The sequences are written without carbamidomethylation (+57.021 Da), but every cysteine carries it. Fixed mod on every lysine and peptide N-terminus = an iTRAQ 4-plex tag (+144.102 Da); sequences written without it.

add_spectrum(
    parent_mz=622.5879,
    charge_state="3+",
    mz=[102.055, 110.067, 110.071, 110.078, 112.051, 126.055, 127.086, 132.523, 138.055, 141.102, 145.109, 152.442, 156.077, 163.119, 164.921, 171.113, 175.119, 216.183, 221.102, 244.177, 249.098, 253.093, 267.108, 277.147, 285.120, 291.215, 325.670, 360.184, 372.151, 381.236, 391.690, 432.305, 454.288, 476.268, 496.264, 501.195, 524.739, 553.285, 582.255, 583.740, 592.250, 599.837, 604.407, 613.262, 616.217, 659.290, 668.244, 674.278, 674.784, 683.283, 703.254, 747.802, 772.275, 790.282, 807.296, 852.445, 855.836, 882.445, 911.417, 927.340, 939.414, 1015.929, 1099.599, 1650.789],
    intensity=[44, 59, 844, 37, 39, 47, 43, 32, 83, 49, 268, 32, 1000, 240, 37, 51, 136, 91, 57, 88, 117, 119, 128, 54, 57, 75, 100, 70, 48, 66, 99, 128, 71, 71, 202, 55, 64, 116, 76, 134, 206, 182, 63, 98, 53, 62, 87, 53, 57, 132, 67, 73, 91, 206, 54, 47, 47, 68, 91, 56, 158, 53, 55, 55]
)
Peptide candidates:
  VHDGPCEHSSDESEH	high, 99%
Mods: only the fixed ones | Formula: C71[13C]3H108N23[15N]O31S | Error: +0.8 ppm | Taxon: Mus musculus | Precursor neutral mass: 1864.742 Da
Matched peaks:
m/z 156.077: y1
m/z 285.120: y2
m/z 372.151: y3
m/z 501.195: y4
m/z 616.217: y5
m/z 703.254: y6
m/z 790.282: y7
m/z 927.340: y8
m/z 244.177: b1
m/z 381.236: b2
m/z 496.264: b3
m/z 553.285: b4
m/z 277.147: b4(2+)
m/z 325.670: b5(2+)
m/z 939.414: b7
m/z 582.255: b9(2+)
m/z 683.283: b11(2+)
m/z 747.802: b12(2+)
m/z 855.836: b14(2+)
m/z 267.108: y2-18
m/z 772.275: y7-18
m/z 674.278: b11-18(2+)
m/z 216.183: a1
m/z 911.417: a7
m/z 253.093: int(HD)
m/z 102.055: immonium E
m/z 110.071: immonium H
m/z 145.109: tag ion
m/z 674.784: b11-18(2+)+i

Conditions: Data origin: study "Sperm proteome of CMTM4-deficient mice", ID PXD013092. Biological source: Mus musculus. The sample: material: sperm; itraq mix: Cmtm4 knockout and wild type. Peptides were generated by digestion with trypsin. Source instrument: Q Exactive.